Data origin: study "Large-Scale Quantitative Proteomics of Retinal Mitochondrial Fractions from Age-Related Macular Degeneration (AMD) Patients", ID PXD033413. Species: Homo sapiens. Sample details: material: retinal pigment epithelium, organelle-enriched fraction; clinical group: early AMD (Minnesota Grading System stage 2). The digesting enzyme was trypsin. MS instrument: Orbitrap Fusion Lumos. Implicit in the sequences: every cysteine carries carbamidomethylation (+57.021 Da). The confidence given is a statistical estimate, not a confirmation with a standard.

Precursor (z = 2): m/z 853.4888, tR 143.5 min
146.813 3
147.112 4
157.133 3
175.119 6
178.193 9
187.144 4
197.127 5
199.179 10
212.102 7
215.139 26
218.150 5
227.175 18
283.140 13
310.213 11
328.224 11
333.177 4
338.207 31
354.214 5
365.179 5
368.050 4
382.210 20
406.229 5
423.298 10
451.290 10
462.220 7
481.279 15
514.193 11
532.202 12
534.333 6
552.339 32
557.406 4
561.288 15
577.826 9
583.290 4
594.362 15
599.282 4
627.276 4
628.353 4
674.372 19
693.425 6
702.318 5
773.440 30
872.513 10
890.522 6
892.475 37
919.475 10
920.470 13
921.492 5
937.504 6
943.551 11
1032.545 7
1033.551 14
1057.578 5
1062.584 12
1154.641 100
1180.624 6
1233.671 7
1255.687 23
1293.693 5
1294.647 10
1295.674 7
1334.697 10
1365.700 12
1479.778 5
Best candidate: [-17.0265]-QLLLTPNAVVIVEDAK
P(correct): 99%
Chemical formula: C78H132N18O24
Theoretical neutral mass: 1704.9662 Da
Error: -1.8 ppm
Backbone bonds with an ion: 12 of 15
From protein: Unconventional myosin-Ic (MYO1C, O00159)
Species: Homo sapiens
Peak identities:
147.11: y1
187.14: int. LT-CO
197.13: a2
199.18: int. LL-CO
212.10: int. PN
215.14: int. LT
218.15: y2
227.18: int. LL
283.14: int. PNA
310.21: a3
328.22: int. LLT
333.18: y3
338.21: b3
382.21: int. PNAV
423.30: a4
451.29: b4
462.22: y4
481.28: int. PNAVV
534.33: b5-H2O
552.34: b5
561.29: y5
577.83: y11++
594.36: int. PNAVVI
628.35: y12++
674.37: y6
773.44: y7
872.51: y8
943.55: y9
1154.64: y11
1255.69: y12